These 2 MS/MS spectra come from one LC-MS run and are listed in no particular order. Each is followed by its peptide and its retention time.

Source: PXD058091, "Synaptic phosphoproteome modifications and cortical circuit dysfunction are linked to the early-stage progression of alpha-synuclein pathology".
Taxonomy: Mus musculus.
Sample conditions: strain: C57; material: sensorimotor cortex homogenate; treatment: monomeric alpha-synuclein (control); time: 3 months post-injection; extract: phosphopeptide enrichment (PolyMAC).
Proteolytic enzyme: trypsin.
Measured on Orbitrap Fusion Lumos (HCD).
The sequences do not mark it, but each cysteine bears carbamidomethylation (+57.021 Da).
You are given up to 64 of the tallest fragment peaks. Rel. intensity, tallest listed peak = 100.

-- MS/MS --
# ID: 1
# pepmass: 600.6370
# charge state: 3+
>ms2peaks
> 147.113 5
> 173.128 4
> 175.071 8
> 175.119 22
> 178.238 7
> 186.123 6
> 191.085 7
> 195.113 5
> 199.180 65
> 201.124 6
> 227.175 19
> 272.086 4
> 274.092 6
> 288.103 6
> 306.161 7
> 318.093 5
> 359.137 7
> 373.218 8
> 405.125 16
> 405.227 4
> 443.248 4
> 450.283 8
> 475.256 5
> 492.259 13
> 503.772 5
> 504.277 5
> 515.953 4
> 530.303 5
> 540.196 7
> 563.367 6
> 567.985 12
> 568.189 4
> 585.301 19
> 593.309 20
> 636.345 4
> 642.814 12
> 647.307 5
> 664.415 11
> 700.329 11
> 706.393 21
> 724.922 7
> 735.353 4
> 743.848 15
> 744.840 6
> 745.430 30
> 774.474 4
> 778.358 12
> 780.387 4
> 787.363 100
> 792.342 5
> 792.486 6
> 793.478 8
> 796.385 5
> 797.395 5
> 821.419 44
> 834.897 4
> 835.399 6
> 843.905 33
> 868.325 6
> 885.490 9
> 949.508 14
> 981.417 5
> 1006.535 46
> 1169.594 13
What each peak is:
y14++ 787.363
a2 199.180
y9 1006.535
y7 821.419
y15++ 843.905
y1 175.119
y6 706.393
y5 593.309
y10++ 585.301
b2 227.175
int(SSDD) 405.125
y13++ 743.848
y8 949.508
y10 1169.594
y4 492.259
y14-H2O++ 778.358
y11++ 642.814
y12++ 700.329
int(SS) 175.071
y2 306.161
int(GK) 186.123
y15-NH3++ 835.399
int(LS) 201.124
y9++ 13C 504.277
y9++ 503.772
int(SDD) 318.093
y8++ 475.256
y15-H2O++ 834.897
y3 405.227
int(LS-CO) 173.128
Top hit: ILSSDDYGKDLTSVMR (99%)
RT: 62.5 min

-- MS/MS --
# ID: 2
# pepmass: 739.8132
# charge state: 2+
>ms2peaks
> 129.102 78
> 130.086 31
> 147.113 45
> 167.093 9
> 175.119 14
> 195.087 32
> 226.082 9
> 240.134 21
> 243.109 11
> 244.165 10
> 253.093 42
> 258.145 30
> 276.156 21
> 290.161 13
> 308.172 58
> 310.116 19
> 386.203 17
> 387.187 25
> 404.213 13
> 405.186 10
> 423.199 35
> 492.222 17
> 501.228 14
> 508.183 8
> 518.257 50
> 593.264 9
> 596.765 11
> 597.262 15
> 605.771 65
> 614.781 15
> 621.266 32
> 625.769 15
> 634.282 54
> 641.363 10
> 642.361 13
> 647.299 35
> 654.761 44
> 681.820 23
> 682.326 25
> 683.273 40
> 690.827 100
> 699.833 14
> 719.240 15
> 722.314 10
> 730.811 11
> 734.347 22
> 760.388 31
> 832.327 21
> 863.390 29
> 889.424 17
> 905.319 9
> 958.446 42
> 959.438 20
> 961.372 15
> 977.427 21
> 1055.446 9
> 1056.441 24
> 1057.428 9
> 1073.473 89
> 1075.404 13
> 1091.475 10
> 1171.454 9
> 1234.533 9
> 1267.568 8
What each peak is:
parent-H3PO4++ 690.827
y9-H3PO4 1073.473
y1-H2O 129.102
y10-H3PO4++ 605.771
b3 308.172
y11-H3PO4++ 634.282
y4 518.257
y1 147.113
y10++ 654.761
y8-H3PO4 958.446
int(HD) 253.093
y11++ 683.273
y5 647.299
b4 423.199
b6-H3PO4 621.266
int(GH) 195.087
y6 760.388
y1-NH3 130.086
y2-H2O 258.145
b8-H3PO4 863.390
y3-NH3 387.187
y8 1056.441
b7-H3PO4 734.347
b9-H3PO4 977.427
y2 276.156
b7 832.327
int(GHD) 310.116
y7 889.424
y3-H2O 386.203
b5-H3PO4 492.222
b8 961.372
b6 719.240
y4-NH3 501.228
b3-H2O 290.161
b9 1075.404
y3 404.213
int(NQ) 243.109
parent-H2O++ 730.811
b4-H2O 405.186
y9 1171.454
int(GH-CO) 167.093
b11-H3PO4 1234.533
y11-H3PO4 1267.568
Top hit: IGHDS[Phospho]ELENQEK (99%)
RT: 16.1 min